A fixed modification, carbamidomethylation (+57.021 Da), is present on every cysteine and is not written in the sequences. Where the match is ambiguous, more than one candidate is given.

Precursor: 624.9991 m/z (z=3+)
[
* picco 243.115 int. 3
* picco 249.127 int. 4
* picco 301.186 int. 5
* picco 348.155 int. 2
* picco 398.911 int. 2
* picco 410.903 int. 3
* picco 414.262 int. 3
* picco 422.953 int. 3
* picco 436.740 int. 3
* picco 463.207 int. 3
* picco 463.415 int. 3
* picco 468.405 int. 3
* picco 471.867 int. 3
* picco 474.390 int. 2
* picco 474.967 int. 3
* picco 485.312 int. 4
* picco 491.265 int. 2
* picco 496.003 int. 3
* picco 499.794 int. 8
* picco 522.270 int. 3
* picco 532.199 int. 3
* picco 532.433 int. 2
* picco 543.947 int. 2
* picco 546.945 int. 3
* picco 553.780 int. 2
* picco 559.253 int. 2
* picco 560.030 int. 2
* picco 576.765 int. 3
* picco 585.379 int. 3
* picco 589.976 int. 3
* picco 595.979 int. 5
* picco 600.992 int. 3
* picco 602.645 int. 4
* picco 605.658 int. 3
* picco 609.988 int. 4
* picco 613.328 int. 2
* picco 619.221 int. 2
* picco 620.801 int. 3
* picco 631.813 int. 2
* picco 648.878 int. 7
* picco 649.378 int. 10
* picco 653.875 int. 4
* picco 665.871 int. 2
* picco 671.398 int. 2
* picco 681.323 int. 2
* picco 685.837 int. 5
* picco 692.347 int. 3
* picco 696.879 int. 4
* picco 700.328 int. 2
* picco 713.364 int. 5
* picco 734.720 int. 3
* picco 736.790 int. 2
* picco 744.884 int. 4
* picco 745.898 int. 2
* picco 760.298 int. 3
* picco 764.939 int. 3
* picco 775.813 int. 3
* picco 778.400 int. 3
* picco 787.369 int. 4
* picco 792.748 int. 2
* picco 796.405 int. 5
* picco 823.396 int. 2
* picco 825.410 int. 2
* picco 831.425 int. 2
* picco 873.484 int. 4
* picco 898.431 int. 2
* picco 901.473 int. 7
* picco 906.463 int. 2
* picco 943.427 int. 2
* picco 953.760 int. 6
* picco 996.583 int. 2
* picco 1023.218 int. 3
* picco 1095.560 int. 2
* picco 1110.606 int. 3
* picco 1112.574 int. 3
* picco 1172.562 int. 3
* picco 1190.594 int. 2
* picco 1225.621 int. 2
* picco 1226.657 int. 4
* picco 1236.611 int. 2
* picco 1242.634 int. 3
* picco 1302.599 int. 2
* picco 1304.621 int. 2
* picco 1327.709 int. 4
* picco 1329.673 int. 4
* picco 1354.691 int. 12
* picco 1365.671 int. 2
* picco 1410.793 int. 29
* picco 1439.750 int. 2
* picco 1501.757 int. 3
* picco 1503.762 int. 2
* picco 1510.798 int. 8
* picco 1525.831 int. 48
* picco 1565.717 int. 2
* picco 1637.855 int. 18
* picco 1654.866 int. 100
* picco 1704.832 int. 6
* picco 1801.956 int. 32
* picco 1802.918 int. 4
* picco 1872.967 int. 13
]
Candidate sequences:
  AFEDNSLVREQVALPGK | 90%
Mods: none
Formula: C82H133N23O27
Precursor error: +0.7 ppm
Explained intensity: 52%
Backbone bonds with an ion: 7 of 16
Annotation:
301.186  y3
485.312  y5
648.878  y12++
1410.793  y13
1525.831  y14
1654.866  y15
1801.956  y16
901.473  y16++
348.155  b3
1637.855  y15-NH3
685.837  b12-H2O++
778.400  b14-NH3++
1872.967  precursor
649.378  y12++ isotope

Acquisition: Digestion protease: trypsin. Recorded on timsTOF Pro.